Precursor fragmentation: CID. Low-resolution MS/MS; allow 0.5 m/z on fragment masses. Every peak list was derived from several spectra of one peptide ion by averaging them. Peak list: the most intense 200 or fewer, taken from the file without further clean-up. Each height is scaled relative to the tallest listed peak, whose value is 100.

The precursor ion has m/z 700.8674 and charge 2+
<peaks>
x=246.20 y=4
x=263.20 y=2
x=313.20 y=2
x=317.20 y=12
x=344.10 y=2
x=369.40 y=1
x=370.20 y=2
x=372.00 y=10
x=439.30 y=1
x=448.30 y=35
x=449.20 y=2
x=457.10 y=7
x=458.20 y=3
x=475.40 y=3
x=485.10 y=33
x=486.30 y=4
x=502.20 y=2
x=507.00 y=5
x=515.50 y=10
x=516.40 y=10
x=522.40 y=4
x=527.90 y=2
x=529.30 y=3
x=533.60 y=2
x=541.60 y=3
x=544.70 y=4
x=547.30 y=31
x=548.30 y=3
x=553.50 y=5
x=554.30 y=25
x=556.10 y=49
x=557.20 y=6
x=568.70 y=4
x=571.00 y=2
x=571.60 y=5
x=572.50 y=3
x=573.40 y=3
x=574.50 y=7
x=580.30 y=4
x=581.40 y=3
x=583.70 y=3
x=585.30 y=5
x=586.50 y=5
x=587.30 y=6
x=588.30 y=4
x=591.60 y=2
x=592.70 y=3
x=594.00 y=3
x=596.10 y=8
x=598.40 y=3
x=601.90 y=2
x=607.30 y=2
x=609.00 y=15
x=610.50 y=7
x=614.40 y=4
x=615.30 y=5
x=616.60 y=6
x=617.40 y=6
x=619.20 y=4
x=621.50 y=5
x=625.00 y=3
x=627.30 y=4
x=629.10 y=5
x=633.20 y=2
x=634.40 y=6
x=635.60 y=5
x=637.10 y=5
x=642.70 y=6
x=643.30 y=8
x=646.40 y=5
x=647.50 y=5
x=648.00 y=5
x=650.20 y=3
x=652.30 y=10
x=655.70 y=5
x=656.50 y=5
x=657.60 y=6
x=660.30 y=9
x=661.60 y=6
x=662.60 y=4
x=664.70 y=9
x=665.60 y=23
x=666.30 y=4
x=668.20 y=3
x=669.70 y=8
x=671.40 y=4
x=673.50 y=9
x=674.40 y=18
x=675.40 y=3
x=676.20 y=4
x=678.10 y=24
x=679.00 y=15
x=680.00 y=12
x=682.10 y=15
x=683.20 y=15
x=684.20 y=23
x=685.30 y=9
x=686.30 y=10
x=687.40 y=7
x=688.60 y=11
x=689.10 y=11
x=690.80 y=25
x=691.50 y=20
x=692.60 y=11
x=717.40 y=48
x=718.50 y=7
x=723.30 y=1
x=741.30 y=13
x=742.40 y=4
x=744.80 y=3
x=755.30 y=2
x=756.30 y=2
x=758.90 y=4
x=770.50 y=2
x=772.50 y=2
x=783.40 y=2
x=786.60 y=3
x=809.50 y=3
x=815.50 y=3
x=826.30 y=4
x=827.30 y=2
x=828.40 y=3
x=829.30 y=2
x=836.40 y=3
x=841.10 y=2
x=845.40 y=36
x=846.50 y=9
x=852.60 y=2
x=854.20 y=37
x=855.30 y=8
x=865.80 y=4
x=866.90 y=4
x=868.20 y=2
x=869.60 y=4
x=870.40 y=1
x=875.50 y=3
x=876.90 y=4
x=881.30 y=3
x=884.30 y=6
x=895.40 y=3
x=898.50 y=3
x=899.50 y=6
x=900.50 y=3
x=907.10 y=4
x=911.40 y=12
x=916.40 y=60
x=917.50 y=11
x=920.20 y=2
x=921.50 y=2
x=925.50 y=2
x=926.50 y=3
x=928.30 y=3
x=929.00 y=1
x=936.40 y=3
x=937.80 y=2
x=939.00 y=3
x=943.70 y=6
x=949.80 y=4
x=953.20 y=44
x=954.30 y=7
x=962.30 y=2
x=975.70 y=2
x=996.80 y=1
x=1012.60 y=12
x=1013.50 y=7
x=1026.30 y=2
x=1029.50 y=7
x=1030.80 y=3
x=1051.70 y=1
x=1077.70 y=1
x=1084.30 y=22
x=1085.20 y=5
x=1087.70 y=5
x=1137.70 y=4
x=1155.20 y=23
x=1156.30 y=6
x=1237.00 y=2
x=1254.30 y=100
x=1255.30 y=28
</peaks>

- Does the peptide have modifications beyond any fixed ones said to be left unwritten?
  Yes, the following: cyclised carbamidomethylation on C1.

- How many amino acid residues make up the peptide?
  A total of 13 residues.

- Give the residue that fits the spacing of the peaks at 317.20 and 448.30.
  Between the peaks lies a gap of 131.10, matching methionine (M), for which the residue mass is 131.04.

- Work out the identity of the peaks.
  246.20 is y2, 317.20 is y3, 448.30 is y4, 547.30 is y5, 660.30 is y6, 717.40 is y7, 845.40 is y8, 916.40 is y9, 1029.50 is y10, 515.50 is y10²⁺, 372.00 is b3, 485.10 is b4, 556.10 is b5, 684.20 is b6, 741.30 is b7, 854.20 is b8, 953.20 is b9, 1084.30 is b10, 1254.30 is b12, 643.30 is y6-NH3, 344.10 is a3, 457.10 is a4, 449.20 is y4 M+1, 486.30 is b4 M+1, 548.30 is y5 M+1, 557.20 is b5 M+1, 685.30 is b6 M+1, 718.50 is y7 M+1, 742.40 is b7 M+1, 846.50 is y8 M+1, 855.30 is b8 M+1, 917.50 is y9 M+1, 954.30 is b9 M+1, 1085.20 is b10 M+1, 1255.30 is b12 M+1

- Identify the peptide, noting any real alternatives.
  #1 C[+39.9949]DIIAQGIVMAVK	99%